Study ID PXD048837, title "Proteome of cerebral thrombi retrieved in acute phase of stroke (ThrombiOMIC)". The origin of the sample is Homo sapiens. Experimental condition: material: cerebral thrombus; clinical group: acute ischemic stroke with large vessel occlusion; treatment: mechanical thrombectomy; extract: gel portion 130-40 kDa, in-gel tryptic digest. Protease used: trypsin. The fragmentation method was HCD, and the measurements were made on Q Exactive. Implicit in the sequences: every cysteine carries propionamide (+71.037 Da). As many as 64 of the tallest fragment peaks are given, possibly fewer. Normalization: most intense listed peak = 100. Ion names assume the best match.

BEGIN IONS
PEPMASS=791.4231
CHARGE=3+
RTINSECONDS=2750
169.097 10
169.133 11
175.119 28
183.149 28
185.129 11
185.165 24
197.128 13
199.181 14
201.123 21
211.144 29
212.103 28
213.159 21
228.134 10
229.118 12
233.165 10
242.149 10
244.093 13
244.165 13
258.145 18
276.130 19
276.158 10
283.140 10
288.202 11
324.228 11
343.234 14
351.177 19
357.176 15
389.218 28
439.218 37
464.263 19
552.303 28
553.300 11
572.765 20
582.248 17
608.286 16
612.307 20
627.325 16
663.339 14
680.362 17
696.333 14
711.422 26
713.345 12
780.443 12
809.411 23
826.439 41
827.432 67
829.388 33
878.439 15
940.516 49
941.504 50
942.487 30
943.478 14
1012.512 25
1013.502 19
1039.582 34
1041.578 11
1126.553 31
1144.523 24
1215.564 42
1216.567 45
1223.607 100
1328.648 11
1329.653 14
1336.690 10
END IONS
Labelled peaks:
175.12  y1
244.09  b2
283.14  internal-PNA
288.20  y2
324.23  internal-LLP
357.18  b3
582.25  b5-H2O
612.31  y10^2
711.42  y5
713.35  b6
809.41  b7-NH3
826.44  b7
1012.51  y8
1126.55  y9
1223.61  y10
1336.69  y11
Best candidate: ENLQDLLPILPNADDYFLLR (confidence 0.99)
Modifications: none | Intensity explained: 28% | Bond coverage: 11 of 19 | Protein match: SEC14-like protein 4 (SEC14L4, Q9UDX3) | Protein positions: 21-40 | Organism: Homo sapiens | Precursor neutral mass: 2371.247 Da